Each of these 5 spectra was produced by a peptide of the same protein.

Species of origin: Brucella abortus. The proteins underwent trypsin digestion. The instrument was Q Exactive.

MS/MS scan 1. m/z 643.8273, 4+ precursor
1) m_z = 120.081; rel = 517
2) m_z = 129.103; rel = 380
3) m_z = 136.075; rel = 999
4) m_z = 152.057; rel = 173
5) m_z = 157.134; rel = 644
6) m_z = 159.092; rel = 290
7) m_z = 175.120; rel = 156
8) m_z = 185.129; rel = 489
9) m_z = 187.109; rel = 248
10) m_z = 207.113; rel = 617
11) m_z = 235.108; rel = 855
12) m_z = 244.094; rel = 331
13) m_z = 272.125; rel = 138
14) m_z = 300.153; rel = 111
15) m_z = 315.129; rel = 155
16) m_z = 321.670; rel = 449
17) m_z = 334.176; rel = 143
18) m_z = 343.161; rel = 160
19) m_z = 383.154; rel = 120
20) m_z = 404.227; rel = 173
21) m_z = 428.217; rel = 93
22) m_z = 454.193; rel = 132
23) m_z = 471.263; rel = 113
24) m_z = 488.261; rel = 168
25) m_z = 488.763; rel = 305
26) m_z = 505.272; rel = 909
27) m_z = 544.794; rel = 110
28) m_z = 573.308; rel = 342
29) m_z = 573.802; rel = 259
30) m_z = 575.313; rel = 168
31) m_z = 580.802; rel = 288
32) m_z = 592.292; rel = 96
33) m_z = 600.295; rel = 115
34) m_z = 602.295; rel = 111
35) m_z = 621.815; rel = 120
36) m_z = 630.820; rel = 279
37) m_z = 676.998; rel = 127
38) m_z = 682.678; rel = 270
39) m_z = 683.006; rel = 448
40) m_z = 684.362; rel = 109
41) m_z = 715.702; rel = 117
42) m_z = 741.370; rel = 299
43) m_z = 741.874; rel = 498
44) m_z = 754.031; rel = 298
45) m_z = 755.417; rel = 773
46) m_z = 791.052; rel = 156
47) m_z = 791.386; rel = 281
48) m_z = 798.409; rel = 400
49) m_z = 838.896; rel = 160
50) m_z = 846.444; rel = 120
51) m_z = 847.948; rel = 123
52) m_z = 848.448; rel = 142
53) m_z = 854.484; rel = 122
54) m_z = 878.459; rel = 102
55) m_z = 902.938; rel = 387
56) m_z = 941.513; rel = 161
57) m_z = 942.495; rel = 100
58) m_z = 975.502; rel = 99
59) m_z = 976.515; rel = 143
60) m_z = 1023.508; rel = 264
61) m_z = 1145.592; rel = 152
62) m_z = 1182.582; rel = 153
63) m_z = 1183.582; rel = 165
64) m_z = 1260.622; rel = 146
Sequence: LAQDVGAIKDDWN[Deamidated]GFSVLHTAASR [near certain, 98%]
Annotated peaks:
1) m_z = 120.081; rel = 517; annotation = imm F
2) m_z = 129.103; rel = 380; annotation = ?
3) m_z = 136.075; rel = 999; annotation = ?
4) m_z = 152.057; rel = 173; annotation = ?
5) m_z = 157.134; rel = 644; annotation = a2
6) m_z = 159.092; rel = 290; annotation = imm W
7) m_z = 175.120; rel = 156; annotation = y1
8) m_z = 185.129; rel = 489; annotation = b2
9) m_z = 187.109; rel = 248; annotation = int SV
10) m_z = 207.113; rel = 617; annotation = int FS-CO
11) m_z = 235.108; rel = 855; annotation = int FS
12) m_z = 244.094; rel = 331; annotation = int QD
13) m_z = 272.125; rel = 138; annotation = int DVG
14) m_z = 300.153; rel = 111; annotation = ?
15) m_z = 315.129; rel = 155; annotation = int AQD
16) m_z = 321.670; rel = 449; annotation = y6++
17) m_z = 334.176; rel = 143; annotation = int FSV
18) m_z = 343.161; rel = 160; annotation = int QDV
19) m_z = 383.154; rel = 120; annotation = ?
20) m_z = 404.227; rel = 173; annotation = y4
21) m_z = 428.217; rel = 93; annotation = b4
22) m_z = 454.193; rel = 132; annotation = ?
23) m_z = 471.263; rel = 113; annotation = y9++
24) m_z = 488.261; rel = 168; annotation = ?
25) m_z = 488.763; rel = 305; annotation = ?
26) m_z = 505.272; rel = 909; annotation = y5
27) m_z = 544.794; rel = 110; annotation = y10++
28) m_z = 573.308; rel = 342; annotation = y11++
29) m_z = 573.802; rel = 259; annotation = ?
30) m_z = 575.313; rel = 168; annotation = ?
31) m_z = 580.802; rel = 288; annotation = ?
32) m_z = 592.292; rel = 96; annotation = ?
33) m_z = 600.295; rel = 115; annotation = ?
34) m_z = 602.295; rel = 111; annotation = y16+++
35) m_z = 621.815; rel = 120; annotation = y12-H2O++
36) m_z = 630.820; rel = 279; annotation = y12++
37) m_z = 676.998; rel = 127; annotation = ?
38) m_z = 682.678; rel = 270; annotation = y19+++
39) m_z = 683.006; rel = 448; annotation = ?
40) m_z = 684.362; rel = 109; annotation = ?
41) m_z = 715.702; rel = 117; annotation = y20+++
42) m_z = 741.370; rel = 299; annotation = ?
43) m_z = 741.874; rel = 498; annotation = ?
44) m_z = 754.031; rel = 298; annotation = y21+++
45) m_z = 755.417; rel = 773; annotation = y7
46) m_z = 791.052; rel = 156; annotation = ?
47) m_z = 791.386; rel = 281; annotation = ?
48) m_z = 798.409; rel = 400; annotation = ?
49) m_z = 838.896; rel = 160; annotation = y15++
50) m_z = 846.444; rel = 120; annotation = ?
51) m_z = 847.948; rel = 123; annotation = ?
52) m_z = 848.448; rel = 142; annotation = ?
53) m_z = 854.484; rel = 122; annotation = y8
54) m_z = 878.459; rel = 102; annotation = ?
55) m_z = 902.938; rel = 387; annotation = y16++
56) m_z = 941.513; rel = 161; annotation = y9
57) m_z = 942.495; rel = 100; annotation = ?
58) m_z = 975.502; rel = 99; annotation = ?
59) m_z = 976.515; rel = 143; annotation = ?
60) m_z = 1023.508; rel = 264; annotation = y19++
61) m_z = 1145.592; rel = 152; annotation = y11
62) m_z = 1182.582; rel = 153; annotation = ?
63) m_z = 1183.582; rel = 165; annotation = ?
64) m_z = 1260.622; rel = 146; annotation = y12

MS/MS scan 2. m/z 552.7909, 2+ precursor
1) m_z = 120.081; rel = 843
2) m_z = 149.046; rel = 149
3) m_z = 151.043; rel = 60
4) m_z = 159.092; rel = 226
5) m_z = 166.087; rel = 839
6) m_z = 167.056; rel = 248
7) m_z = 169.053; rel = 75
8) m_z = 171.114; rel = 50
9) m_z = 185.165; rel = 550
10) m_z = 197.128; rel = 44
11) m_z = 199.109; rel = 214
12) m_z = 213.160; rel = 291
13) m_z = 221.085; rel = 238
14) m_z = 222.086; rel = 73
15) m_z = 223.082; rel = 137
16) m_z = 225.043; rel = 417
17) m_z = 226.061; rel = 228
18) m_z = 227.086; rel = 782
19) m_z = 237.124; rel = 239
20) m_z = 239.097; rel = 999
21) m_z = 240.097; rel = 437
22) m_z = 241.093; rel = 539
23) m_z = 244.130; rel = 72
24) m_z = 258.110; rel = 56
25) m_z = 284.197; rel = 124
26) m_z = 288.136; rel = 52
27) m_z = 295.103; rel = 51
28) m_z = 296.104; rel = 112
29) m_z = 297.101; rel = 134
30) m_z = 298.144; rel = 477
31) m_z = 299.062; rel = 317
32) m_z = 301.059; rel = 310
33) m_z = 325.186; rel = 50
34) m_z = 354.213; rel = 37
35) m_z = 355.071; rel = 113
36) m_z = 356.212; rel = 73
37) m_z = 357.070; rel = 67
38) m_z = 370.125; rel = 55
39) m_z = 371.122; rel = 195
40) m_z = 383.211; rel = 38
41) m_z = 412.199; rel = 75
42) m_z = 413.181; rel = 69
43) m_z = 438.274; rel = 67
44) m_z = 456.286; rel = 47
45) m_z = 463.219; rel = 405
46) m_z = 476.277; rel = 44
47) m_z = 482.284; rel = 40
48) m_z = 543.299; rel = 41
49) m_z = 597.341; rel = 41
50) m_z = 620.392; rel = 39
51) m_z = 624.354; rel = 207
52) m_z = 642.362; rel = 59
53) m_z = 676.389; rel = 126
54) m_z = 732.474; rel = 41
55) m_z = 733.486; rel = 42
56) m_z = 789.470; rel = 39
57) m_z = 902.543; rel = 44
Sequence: LVAATWPEAF [near certain, 99%]
Annotated peaks:
1) m_z = 120.081; rel = 843; annotation = imm F
2) m_z = 149.046; rel = 149; annotation = ?
3) m_z = 151.043; rel = 60; annotation = ?
4) m_z = 159.092; rel = 226; annotation = imm W
5) m_z = 166.087; rel = 839; annotation = y1
6) m_z = 167.056; rel = 248; annotation = ?
7) m_z = 169.053; rel = 75; annotation = ?
8) m_z = 171.114; rel = 50; annotation = ?
9) m_z = 185.165; rel = 550; annotation = a2
10) m_z = 197.128; rel = 44; annotation = ?
11) m_z = 199.109; rel = 214; annotation = ?
12) m_z = 213.160; rel = 291; annotation = b2
13) m_z = 221.085; rel = 238; annotation = ?
14) m_z = 222.086; rel = 73; annotation = ?
15) m_z = 223.082; rel = 137; annotation = ?
16) m_z = 225.043; rel = 417; annotation = ?
17) m_z = 226.061; rel = 228; annotation = ?
18) m_z = 227.086; rel = 782; annotation = ?
19) m_z = 237.124; rel = 239; annotation = y2
20) m_z = 239.097; rel = 999; annotation = ?
21) m_z = 240.097; rel = 437; annotation = ?
22) m_z = 241.093; rel = 539; annotation = ?
23) m_z = 244.130; rel = 72; annotation = int AAT
24) m_z = 258.110; rel = 56; annotation = ?
25) m_z = 284.197; rel = 124; annotation = b3
26) m_z = 288.136; rel = 52; annotation = ?
27) m_z = 295.103; rel = 51; annotation = ?
28) m_z = 296.104; rel = 112; annotation = ?
29) m_z = 297.101; rel = 134; annotation = ?
30) m_z = 298.144; rel = 477; annotation = ?
31) m_z = 299.062; rel = 317; annotation = ?
32) m_z = 301.059; rel = 310; annotation = ?
33) m_z = 325.186; rel = 50; annotation = ?
34) m_z = 354.213; rel = 37; annotation = ?
35) m_z = 355.071; rel = 113; annotation = ?
36) m_z = 356.212; rel = 73; annotation = ?
37) m_z = 357.070; rel = 67; annotation = ?
38) m_z = 370.125; rel = 55; annotation = ?
39) m_z = 371.122; rel = 195; annotation = ?
40) m_z = 383.211; rel = 38; annotation = ?
41) m_z = 412.199; rel = 75; annotation = ?
42) m_z = 413.181; rel = 69; annotation = int WPE
43) m_z = 438.274; rel = 67; annotation = b5-H2O
44) m_z = 456.286; rel = 47; annotation = b5
45) m_z = 463.219; rel = 405; annotation = y4
46) m_z = 476.277; rel = 44; annotation = ?
47) m_z = 482.284; rel = 40; annotation = ?
48) m_z = 543.299; rel = 41; annotation = ?
49) m_z = 597.341; rel = 41; annotation = ?
50) m_z = 620.392; rel = 39; annotation = ?
51) m_z = 624.354; rel = 207; annotation = b6-H2O
52) m_z = 642.362; rel = 59; annotation = b6
53) m_z = 676.389; rel = 126; annotation = ?
54) m_z = 732.474; rel = 41; annotation = ?
55) m_z = 733.486; rel = 42; annotation = ?
56) m_z = 789.470; rel = 39; annotation = ?
57) m_z = 902.543; rel = 44; annotation = ?

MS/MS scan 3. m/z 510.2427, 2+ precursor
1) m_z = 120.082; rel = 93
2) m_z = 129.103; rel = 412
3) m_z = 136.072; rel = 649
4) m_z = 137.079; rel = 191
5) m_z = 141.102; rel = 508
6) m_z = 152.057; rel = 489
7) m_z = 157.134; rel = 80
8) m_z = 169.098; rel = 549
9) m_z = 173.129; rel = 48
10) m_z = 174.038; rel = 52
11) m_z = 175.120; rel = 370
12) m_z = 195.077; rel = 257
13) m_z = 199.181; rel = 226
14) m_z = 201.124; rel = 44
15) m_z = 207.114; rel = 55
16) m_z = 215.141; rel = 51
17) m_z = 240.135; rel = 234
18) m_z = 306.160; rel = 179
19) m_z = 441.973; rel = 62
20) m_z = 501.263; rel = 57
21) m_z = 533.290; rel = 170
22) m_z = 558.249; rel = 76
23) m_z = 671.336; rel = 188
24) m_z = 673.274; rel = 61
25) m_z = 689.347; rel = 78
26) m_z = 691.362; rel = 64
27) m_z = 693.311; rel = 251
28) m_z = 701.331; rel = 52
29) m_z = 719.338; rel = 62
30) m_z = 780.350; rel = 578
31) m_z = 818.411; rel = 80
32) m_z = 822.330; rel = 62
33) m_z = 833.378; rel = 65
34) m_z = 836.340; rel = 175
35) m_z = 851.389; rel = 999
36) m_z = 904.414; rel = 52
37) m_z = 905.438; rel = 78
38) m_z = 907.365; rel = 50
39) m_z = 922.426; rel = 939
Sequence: PAASC[Carbamidomethyl]AMGVR [near certain, 99%]
Annotated peaks:
1) m_z = 120.082; rel = 93; annotation = ?
2) m_z = 129.103; rel = 412; annotation = ?
3) m_z = 136.072; rel = 649; annotation = ?
4) m_z = 137.079; rel = 191; annotation = ?
5) m_z = 141.102; rel = 508; annotation = a2
6) m_z = 152.057; rel = 489; annotation = ?
7) m_z = 157.134; rel = 80; annotation = ?
8) m_z = 169.098; rel = 549; annotation = b2
9) m_z = 173.129; rel = 48; annotation = ?
10) m_z = 174.038; rel = 52; annotation = ?
11) m_z = 175.120; rel = 370; annotation = y1
12) m_z = 195.077; rel = 257; annotation = ?
13) m_z = 199.181; rel = 226; annotation = ?
14) m_z = 201.124; rel = 44; annotation = ?
15) m_z = 207.114; rel = 55; annotation = ?
16) m_z = 215.141; rel = 51; annotation = ?
17) m_z = 240.135; rel = 234; annotation = b3
18) m_z = 306.160; rel = 179; annotation = ?
19) m_z = 441.973; rel = 62; annotation = ?
20) m_z = 501.263; rel = 57; annotation = ?
21) m_z = 533.290; rel = 170; annotation = y5
22) m_z = 558.249; rel = 76; annotation = ?
23) m_z = 671.336; rel = 188; annotation = ?
24) m_z = 673.274; rel = 61; annotation = ?
25) m_z = 689.347; rel = 78; annotation = ?
26) m_z = 691.362; rel = 64; annotation = ?
27) m_z = 693.311; rel = 251; annotation = ?
28) m_z = 701.331; rel = 52; annotation = ?
29) m_z = 719.338; rel = 62; annotation = ?
30) m_z = 780.350; rel = 578; annotation = y7
31) m_z = 818.411; rel = 80; annotation = ?
32) m_z = 822.330; rel = 62; annotation = ?
33) m_z = 833.378; rel = 65; annotation = y8-H2O
34) m_z = 836.340; rel = 175; annotation = ?
35) m_z = 851.389; rel = 999; annotation = y8
36) m_z = 904.414; rel = 52; annotation = y9-H2O
37) m_z = 905.438; rel = 78; annotation = ?
38) m_z = 907.365; rel = 50; annotation = ?
39) m_z = 922.426; rel = 939; annotation = y9

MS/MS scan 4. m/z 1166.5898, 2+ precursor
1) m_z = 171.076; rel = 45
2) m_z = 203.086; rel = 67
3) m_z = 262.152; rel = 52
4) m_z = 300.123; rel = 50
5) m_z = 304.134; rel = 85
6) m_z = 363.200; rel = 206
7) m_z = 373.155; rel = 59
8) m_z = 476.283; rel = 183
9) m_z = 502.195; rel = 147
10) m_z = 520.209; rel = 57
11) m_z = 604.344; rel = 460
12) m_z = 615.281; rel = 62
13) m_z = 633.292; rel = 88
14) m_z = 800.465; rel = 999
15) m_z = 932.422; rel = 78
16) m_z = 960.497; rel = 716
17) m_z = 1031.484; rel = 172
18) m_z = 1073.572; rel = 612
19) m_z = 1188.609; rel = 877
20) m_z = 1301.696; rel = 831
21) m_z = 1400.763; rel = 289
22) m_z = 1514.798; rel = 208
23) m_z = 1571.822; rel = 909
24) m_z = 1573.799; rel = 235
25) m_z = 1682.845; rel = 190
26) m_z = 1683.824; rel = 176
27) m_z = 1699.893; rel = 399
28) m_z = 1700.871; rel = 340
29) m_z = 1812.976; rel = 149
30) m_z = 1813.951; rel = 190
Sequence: AMTSELQGNVIDLC[Carbamidomethyl]PVGALTSR [near certain, 99%]
Annotated peaks:
1) m_z = 171.076; rel = 45; annotation = ?
2) m_z = 203.086; rel = 67; annotation = b2
3) m_z = 262.152; rel = 52; annotation = y2
4) m_z = 300.123; rel = 50; annotation = ?
5) m_z = 304.134; rel = 85; annotation = b3
6) m_z = 363.200; rel = 206; annotation = y3
7) m_z = 373.155; rel = 59; annotation = b4-H2O
8) m_z = 476.283; rel = 183; annotation = y4
9) m_z = 502.195; rel = 147; annotation = b5-H2O
10) m_z = 520.209; rel = 57; annotation = b5
11) m_z = 604.344; rel = 460; annotation = y6
12) m_z = 615.281; rel = 62; annotation = b6-H2O
13) m_z = 633.292; rel = 88; annotation = b6
14) m_z = 800.465; rel = 999; annotation = y8
15) m_z = 932.422; rel = 78; annotation = b9
16) m_z = 960.497; rel = 716; annotation = y9
17) m_z = 1031.484; rel = 172; annotation = b10
18) m_z = 1073.572; rel = 612; annotation = y10
19) m_z = 1188.609; rel = 877; annotation = y11
20) m_z = 1301.696; rel = 831; annotation = y12
21) m_z = 1400.763; rel = 289; annotation = y13
22) m_z = 1514.798; rel = 208; annotation = y14
23) m_z = 1571.822; rel = 909; annotation = y15
24) m_z = 1573.799; rel = 235; annotation = ?
25) m_z = 1682.845; rel = 190; annotation = y16-NH3
26) m_z = 1683.824; rel = 176; annotation = ?
27) m_z = 1699.893; rel = 399; annotation = y16
28) m_z = 1700.871; rel = 340; annotation = ?
29) m_z = 1812.976; rel = 149; annotation = y17
30) m_z = 1813.951; rel = 190; annotation = ?

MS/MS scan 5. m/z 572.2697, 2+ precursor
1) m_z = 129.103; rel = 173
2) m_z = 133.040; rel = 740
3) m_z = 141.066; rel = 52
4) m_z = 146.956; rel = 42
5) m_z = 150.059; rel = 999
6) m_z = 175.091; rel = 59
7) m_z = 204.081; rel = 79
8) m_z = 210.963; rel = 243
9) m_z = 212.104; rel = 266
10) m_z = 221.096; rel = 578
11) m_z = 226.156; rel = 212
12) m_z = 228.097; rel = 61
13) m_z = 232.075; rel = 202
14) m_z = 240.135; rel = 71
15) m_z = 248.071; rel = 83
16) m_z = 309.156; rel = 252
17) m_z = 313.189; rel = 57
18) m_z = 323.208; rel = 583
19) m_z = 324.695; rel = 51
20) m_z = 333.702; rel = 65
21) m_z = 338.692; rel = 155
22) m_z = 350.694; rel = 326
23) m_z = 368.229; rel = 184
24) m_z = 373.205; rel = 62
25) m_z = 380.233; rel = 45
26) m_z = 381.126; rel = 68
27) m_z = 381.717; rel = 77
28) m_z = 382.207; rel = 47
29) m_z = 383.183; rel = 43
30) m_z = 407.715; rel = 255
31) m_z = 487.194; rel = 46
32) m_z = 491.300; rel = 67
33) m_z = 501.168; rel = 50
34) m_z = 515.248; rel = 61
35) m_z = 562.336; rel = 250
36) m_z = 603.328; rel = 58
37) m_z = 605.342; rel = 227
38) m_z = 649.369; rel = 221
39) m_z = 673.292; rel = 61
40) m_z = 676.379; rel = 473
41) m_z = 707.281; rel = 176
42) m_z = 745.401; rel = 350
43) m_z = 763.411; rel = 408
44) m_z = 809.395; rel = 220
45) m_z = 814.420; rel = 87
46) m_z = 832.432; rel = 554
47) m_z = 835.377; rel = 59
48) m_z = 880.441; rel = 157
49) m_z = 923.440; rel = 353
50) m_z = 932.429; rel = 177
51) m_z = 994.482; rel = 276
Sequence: GGPPKPAASC[Carbamidomethyl]AM [near certain, 99%]
Annotated peaks:
1) m_z = 129.103; rel = 173; annotation = ?
2) m_z = 133.040; rel = 740; annotation = ?
3) m_z = 141.066; rel = 52; annotation = ?
4) m_z = 146.956; rel = 42; annotation = ?
5) m_z = 150.059; rel = 999; annotation = y1
6) m_z = 175.091; rel = 59; annotation = ?
7) m_z = 204.081; rel = 79; annotation = int C[Carbamidomethyl]A-CO
8) m_z = 210.963; rel = 243; annotation = ?
9) m_z = 212.104; rel = 266; annotation = b3
10) m_z = 221.096; rel = 578; annotation = y2
11) m_z = 226.156; rel = 212; annotation = int PK
12) m_z = 228.097; rel = 61; annotation = ?
13) m_z = 232.075; rel = 202; annotation = int C[Carbamidomethyl]A
14) m_z = 240.135; rel = 71; annotation = int PAA
15) m_z = 248.071; rel = 83; annotation = int SC[Carbamidomethyl]
16) m_z = 309.156; rel = 252; annotation = b4
17) m_z = 313.189; rel = 57; annotation = ?
18) m_z = 323.208; rel = 583; annotation = int PPK
19) m_z = 324.695; rel = 51; annotation = ?
20) m_z = 333.702; rel = 65; annotation = ?
21) m_z = 338.692; rel = 155; annotation = b8++
22) m_z = 350.694; rel = 326; annotation = ?
23) m_z = 368.229; rel = 184; annotation = int KPAA
24) m_z = 373.205; rel = 62; annotation = b9-H2O++
25) m_z = 380.233; rel = 45; annotation = int GPPK
26) m_z = 381.126; rel = 68; annotation = y3
27) m_z = 381.717; rel = 77; annotation = ?
28) m_z = 382.207; rel = 47; annotation = b9++
29) m_z = 383.183; rel = 43; annotation = ?
30) m_z = 407.715; rel = 255; annotation = ?
31) m_z = 487.194; rel = 46; annotation = int PAASC[Carbamidomethyl]
32) m_z = 491.300; rel = 67; annotation = int PPKPA
33) m_z = 501.168; rel = 50; annotation = ?
34) m_z = 515.248; rel = 61; annotation = y10++
35) m_z = 562.336; rel = 250; annotation = int PPKPAA
36) m_z = 603.328; rel = 58; annotation = ?
37) m_z = 605.342; rel = 227; annotation = b7
38) m_z = 649.369; rel = 221; annotation = ?
39) m_z = 673.292; rel = 61; annotation = ?
40) m_z = 676.379; rel = 473; annotation = b8
41) m_z = 707.281; rel = 176; annotation = y7
42) m_z = 745.401; rel = 350; annotation = b9-H2O
43) m_z = 763.411; rel = 408; annotation = b9
44) m_z = 809.395; rel = 220; annotation = ?
45) m_z = 814.420; rel = 87; annotation = ?
46) m_z = 832.432; rel = 554; annotation = ?
47) m_z = 835.377; rel = 59; annotation = y8
48) m_z = 880.441; rel = 157; annotation = ?
49) m_z = 923.440; rel = 353; annotation = b10
50) m_z = 932.429; rel = 177; annotation = y9
51) m_z = 994.482; rel = 276; annotation = b11

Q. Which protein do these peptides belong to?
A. NADH-quinone oxidoreductase (nuoG, Q57DU5).

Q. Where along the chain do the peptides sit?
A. GGPPKPAASCAM (54-65), PAASCAMGVR (59-68), AMTSELQGNVIDLCPVGALTSR (192-213), LVAATWPEAF (292-301), LAQDVGAIKDDWNGFSVLHTAASR (473-496).

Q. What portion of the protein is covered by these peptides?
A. Together they cover 71 out of 694 residues (10%).